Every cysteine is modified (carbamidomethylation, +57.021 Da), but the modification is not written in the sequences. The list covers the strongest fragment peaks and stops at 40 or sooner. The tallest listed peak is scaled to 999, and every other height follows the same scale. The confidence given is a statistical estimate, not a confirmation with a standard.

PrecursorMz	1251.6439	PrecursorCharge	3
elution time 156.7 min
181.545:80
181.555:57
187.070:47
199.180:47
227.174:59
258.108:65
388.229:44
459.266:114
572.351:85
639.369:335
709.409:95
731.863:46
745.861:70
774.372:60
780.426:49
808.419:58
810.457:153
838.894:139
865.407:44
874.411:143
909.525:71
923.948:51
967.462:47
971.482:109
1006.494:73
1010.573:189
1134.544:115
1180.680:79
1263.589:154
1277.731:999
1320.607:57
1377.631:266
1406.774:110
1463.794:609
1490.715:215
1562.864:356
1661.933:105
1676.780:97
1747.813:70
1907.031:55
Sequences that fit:
  ILTVEDHYYEGGIGEAVSSAVVGEPGITVTHLAVNR (prob. 0.99)
Chemical formula: C166H262N44O55
Matched intensity: 95%
Backbone bonds with an ion: 26 of 35
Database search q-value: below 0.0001
Protein match: Transketolase (TKT, P29401)
Observed mass: 3751.910 Da
What each peak is: {"y3": 388.229, "y4": 459.266, "y5": 572.351, "y6": 709.409, "y7": 810.457, "y8": 909.525, "y9": 1010.573, "y11": 1180.680, "y12": 1277.731, "y12^2": 639.369, "y13": 1406.774, "y14": 1463.794, "y15": 1562.864, "y16": 1661.933, "y19": 1907.031, "b2": 227.174, "b7": 808.419, "b8": 971.482, "b9": 1134.544, "b10": 1263.589, "b11": 1320.607, "b12": 1377.631, "b13": 1490.715, "b13^2": 745.861, "b14^2": 774.372, "b15": 1676.780, "b15^2": 838.894, "b16": 1747.813, "b16^2": 874.411, "b17^2": 923.948, "b18^2": 967.462, "b16-18^2": 865.407, "a2": 199.180, "a7": 780.426, "internal EG": 187.070, "internal GEA": 258.108}

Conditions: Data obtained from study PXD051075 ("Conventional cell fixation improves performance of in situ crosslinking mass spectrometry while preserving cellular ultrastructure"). Organisms in this study: Escherichia coli and Homo sapiens. Sample conditions: strain: A549; material: cells; treatment: no fixation; dose: 1 mM labeling reagent; time: 30 min labeling; medium: Ham's F-12K with 10% FBS. Proteins were proteolysed with trypsin. Fragmentation: HCD; instrument: Orbitrap Eclipse.